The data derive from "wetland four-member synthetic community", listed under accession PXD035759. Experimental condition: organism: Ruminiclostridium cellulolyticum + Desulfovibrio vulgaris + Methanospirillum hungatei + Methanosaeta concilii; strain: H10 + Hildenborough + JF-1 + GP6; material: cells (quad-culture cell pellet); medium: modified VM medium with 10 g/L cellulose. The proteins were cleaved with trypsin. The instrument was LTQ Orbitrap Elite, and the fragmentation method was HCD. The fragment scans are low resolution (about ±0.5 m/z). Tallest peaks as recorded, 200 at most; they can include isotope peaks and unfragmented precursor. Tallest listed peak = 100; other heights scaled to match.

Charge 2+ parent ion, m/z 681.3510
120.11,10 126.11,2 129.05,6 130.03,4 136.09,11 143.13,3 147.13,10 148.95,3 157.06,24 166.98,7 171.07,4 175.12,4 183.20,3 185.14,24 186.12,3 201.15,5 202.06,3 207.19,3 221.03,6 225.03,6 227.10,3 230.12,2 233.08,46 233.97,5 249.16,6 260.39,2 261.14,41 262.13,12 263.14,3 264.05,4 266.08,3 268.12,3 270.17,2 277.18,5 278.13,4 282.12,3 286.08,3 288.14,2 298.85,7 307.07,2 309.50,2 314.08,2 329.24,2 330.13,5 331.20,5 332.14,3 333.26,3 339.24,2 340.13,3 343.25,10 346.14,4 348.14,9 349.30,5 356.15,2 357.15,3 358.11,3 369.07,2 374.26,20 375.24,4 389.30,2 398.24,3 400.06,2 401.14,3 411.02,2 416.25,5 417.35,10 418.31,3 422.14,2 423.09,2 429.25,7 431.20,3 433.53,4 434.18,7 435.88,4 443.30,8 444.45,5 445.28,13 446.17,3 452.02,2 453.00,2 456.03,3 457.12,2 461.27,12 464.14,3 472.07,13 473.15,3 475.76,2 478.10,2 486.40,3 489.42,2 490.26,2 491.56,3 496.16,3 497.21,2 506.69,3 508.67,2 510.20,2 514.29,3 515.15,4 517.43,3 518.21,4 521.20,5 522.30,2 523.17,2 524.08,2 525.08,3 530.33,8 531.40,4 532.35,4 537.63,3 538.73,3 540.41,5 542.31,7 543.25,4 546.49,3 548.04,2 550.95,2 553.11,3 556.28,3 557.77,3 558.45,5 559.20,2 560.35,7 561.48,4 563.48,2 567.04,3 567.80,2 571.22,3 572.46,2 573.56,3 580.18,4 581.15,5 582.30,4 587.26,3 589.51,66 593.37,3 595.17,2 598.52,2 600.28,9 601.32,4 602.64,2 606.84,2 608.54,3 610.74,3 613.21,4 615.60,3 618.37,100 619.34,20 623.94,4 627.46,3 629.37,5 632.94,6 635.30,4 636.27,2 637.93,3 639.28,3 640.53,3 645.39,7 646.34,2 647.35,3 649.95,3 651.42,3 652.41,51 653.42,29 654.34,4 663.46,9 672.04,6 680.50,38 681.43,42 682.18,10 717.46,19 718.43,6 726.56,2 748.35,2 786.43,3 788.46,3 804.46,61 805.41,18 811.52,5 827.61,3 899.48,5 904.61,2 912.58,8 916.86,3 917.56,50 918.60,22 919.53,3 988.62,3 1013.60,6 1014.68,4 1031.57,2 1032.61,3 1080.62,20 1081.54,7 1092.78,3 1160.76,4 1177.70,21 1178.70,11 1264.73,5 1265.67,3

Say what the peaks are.
m/z 136.09: Imm-Y
m/z 147.13: y1+
m/z 157.06: a2+
m/z 185.14: b2+
m/z 282.12: b3+
m/z 333.26: y3+
m/z 417.35: a4+ or y4-NH3+
m/z 445.28: b4+
m/z 446.17: b4+ 13C
m/z 530.33: a5+
m/z 558.45: b5+
m/z 589.51: y11++
m/z 600.28: y6-H2O+
m/z 618.37: y6+
m/z 619.34: y6+ 13C
m/z 645.39: b6+
m/z 646.34: b6+ 13C
m/z 717.46: y7+
m/z 718.43: y7+ 13C
m/z 786.43: y8-H2O+
m/z 804.46: y8+
m/z 805.41: y8+ 13C
m/z 917.56: y9+
m/z 918.60: y9+ 13C
m/z 1080.62: y10+
m/z 1081.54: y10+ 13C
m/z 1177.70: y11+
m/z 1178.70: y11+ 13C
m/z 1264.73: y12+
m/z 1265.67: y12+ 13C

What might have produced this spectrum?
PSPYLSVPSTADK
Posterior probability: 0.99